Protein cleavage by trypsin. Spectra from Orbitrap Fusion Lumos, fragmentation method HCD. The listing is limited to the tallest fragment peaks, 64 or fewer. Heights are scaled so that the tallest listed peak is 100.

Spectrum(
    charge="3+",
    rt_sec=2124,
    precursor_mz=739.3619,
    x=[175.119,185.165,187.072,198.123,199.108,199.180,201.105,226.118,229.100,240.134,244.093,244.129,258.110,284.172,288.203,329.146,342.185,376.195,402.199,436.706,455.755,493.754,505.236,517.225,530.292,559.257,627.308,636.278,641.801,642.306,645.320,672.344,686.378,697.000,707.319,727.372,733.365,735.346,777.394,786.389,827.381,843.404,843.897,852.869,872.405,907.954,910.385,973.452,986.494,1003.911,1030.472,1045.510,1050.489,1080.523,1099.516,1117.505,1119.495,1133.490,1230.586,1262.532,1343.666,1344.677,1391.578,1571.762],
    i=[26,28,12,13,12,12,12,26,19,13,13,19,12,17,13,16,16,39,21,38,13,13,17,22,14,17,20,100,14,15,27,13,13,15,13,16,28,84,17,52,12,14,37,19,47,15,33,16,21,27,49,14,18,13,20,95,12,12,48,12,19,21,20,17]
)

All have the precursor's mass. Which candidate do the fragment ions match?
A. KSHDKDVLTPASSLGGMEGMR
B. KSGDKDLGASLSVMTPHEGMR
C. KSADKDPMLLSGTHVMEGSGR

KSADKDPMLLSGTHVMEGSGR, option C.

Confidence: 90%
Labelled peaks: y1 at 175.119; int. AD at 187.072; b2-H2O at 198.123; b2-NH3 at 199.108; int. PM-CO at 201.105; int. PM at 229.100; int. DK at 244.129; int. PML at 342.185; y4 at 376.195; b4 at 402.199; y8(2+) at 436.706; b9(2+) at 493.754; y5 at 505.236; b5 at 530.292; y11(2+) at 559.257; b6-H2O at 627.308; y6 at 636.278; b6 at 645.320; y13(2+) at 672.344; prec-H2O(3+) at 733.365; y7 at 735.346; y15(2+) at 786.389; y16(2+) at 843.897; y8 at 872.405; y17(2+) at 907.954; y9 at 973.452; b9 at 986.494; y10 at 1030.472; y11 at 1117.505; y12 at 1230.586; y13 at 1343.666; b13 at 1344.677; y15 at 1571.762